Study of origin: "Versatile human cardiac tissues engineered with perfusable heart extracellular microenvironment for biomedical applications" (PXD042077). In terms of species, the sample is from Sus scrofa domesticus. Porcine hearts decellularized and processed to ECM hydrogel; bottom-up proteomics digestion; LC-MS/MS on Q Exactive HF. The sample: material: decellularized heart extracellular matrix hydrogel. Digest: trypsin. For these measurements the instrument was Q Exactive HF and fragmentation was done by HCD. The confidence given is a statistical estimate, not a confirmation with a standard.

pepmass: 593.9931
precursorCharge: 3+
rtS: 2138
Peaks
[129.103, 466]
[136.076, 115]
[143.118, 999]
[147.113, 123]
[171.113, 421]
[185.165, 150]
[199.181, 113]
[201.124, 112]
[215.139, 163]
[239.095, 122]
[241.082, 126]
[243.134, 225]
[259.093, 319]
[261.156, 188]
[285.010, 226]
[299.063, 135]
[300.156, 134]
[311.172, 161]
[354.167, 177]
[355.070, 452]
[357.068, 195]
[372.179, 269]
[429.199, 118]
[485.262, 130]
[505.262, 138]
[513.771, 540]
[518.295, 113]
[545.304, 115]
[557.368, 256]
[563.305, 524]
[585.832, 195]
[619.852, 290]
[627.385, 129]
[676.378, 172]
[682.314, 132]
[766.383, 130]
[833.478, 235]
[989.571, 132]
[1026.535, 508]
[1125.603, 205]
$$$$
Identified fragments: y1 +K = 147.113 | y2 +N = 261.156 | y4 +KE = 518.295 | y8 2+ = 485.262 | y9 +G = 1026.535 | y9 2+ = 513.771 | y10 +V = 1125.603 | y10 2+ = 563.305 | y11 2+ +L = 619.852 | b2 +GL = 171.113 | b3 +E = 300.156 | b4 +E = 429.199 | y1-H2O = 129.103 | y9-NH3 2+ = 505.262 | a2 = 143.118 | int LE-CO = 215.139 | int EE-H2O = 241.082 | int LE = 243.134 | int EE = 259.093 | int LEE-H2O = 354.167 | int LEE = 372.179
Suggested sequence: GLEELLVGGSH(cam)LKENK
Assignment confidence: 70%
Not ruled out: something unlisted (30%)
Observed mass: 1778.957 Da